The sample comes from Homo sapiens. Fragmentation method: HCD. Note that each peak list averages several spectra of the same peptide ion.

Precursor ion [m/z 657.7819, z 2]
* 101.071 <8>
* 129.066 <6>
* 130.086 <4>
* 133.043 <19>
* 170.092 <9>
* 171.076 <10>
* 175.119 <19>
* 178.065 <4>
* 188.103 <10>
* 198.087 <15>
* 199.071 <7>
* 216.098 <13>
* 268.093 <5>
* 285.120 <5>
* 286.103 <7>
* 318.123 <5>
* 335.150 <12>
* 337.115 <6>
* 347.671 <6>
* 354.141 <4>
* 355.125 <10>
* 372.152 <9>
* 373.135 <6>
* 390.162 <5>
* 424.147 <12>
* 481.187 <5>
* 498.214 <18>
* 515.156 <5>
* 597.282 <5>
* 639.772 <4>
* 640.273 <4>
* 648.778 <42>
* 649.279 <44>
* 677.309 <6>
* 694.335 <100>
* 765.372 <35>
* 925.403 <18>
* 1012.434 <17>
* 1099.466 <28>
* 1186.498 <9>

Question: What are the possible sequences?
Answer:
  QSSSC[+57.0215]APVYC[+57.0215]R - 0.99

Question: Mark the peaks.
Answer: {"101.071": "a1+", "133.043": "immonium C(cam)", "175.119": "y1+", "188.103": "a2+", "198.087": "b2-H2O+", "199.071": "b2-NH3+", "216.098": "b2+", "285.120": "b3-H2O+", "286.103": "b3-NH3+", "318.123": "y2-NH3+", "335.150": "y2+", "347.671": "y5++", "372.152": "b4-H2O+", "373.135": "b4-NH3+", "390.162": "b4+", "481.187": "y3-NH3+", "498.214": "y3+", "597.282": "y4+", "648.778": "p-H2O++", "649.279": "p-H2O++ iso1", "677.309": "y5-NH3+", "694.335": "y5+", "765.372": "y6+", "925.403": "y7+", "1012.434": "y8+", "1099.466": "y9+", "1186.498": "y10+"}

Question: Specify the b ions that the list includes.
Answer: b2 and b4.

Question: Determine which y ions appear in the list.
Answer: y1, y2, y3, y4, y5, y6, y7, y8, y9 and y10.

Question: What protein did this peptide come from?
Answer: Keratin-associated protein 9-3 (KRTAP9-3, Q9BYQ3), residues 92 to 102 (shared; other genes: 5).

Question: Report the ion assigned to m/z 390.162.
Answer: What appears at m/z 390.162 is b4+, namely the first 4 residues (QSSS), charge 1+.